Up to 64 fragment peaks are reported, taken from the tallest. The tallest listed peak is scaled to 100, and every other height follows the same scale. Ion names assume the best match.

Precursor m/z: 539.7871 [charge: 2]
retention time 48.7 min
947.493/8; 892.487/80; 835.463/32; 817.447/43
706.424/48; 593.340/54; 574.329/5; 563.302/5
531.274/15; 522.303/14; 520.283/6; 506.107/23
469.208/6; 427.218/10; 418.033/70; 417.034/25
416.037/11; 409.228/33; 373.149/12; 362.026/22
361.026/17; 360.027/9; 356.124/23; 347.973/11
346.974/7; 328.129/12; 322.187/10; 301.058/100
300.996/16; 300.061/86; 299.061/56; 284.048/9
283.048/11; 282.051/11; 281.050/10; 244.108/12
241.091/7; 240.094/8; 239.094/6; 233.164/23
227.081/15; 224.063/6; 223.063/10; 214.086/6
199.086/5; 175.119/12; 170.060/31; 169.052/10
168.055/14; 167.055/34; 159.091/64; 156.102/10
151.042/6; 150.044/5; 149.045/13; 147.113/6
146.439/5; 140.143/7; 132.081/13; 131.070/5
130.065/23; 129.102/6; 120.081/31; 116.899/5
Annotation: y(1) +R (175.119); y(2) +F (322.187); y(3) +K[Lactyl] (522.303); y(4) +A (593.340); y(5) +L (706.424); y(6) +E (835.463); y(7) +G (892.487); b(2) +WG (244.108); b(3) +E (373.149); y(6)-H2O++ (409.228); parent-NH3++ (531.274); imm(F) (120.081); imm(W) (159.091)
Possible sequences:
1) WGELAK[Lactyl]FR, probability 0.90
Modifications: lactylation on K6
Formula: C51H75N13O13
Intensity explained: 32%
Cleavages seen: 7 of 7
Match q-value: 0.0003
Precursor neutral mass: 1077.560 Da

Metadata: The specimen is from Frankliniella sp. BIOUG14947-G11. Enzyme: trypsin. Instrument: Q Exactive HF (fragmentation by HCD).